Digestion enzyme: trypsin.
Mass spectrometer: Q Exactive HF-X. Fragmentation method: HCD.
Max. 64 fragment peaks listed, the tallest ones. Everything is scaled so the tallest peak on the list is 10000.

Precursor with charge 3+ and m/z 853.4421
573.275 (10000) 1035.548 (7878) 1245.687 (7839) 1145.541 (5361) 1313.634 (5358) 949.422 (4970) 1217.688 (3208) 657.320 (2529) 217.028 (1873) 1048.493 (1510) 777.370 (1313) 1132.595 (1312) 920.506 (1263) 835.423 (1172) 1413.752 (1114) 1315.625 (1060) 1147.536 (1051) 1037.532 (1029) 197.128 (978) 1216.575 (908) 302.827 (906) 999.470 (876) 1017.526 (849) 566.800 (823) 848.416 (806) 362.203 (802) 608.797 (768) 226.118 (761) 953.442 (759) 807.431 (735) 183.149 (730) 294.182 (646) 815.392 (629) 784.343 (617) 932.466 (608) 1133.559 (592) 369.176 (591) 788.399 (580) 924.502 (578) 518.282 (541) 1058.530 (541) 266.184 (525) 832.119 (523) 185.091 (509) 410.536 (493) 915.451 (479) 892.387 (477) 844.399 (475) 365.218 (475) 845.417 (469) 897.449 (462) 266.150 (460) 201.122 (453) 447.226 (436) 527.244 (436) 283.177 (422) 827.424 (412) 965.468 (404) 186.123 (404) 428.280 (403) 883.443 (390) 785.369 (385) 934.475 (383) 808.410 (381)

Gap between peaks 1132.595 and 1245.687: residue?
Here the gap is 113.092, a match for leucine or isoleucine (L/I) with its residue mass of 113.084.

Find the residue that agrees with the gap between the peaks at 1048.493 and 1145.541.
The spacing comes out at 97.048. That corresponds to proline (P), residue mass 97.053.

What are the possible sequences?
SIYTRSVIDPIPAPVGDSNVDSGAK - high, 99%

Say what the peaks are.
y4 at 362.203, y8 at 777.370, y9 +D at 892.387, y10 +G at 949.422, y11 +V at 1048.493, y12 +P at 1145.541, y12²⁺ at 573.275, y13 +A at 1216.575, y13²⁺ at 608.797, y14 +P at 1313.634, y14²⁺ at 657.320, b2 +SI at 201.122, b7 at 807.431, b8 +I at 920.506, b9 +D at 1035.548, b9²⁺ at 518.282, b10 +P at 1132.595, b10²⁺ at 566.800, b11 +I at 1245.687, b13 +PA at 1413.752, b4-H2O at 447.226, b9-H2O at 1017.526, b22-H2O²⁺ at 1133.559, a11 at 1217.688, PV internal at 197.128, PAP internal at 266.150, PAPV internal at 365.218, PVGD internal at 369.176

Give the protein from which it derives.
Serine/threonine-protein kinase PAK 2 (Pak2, Q8CIN4), residues 192 to 216.

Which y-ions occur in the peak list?
y4, y8, y9, y10, y11, y12, y13 and y14.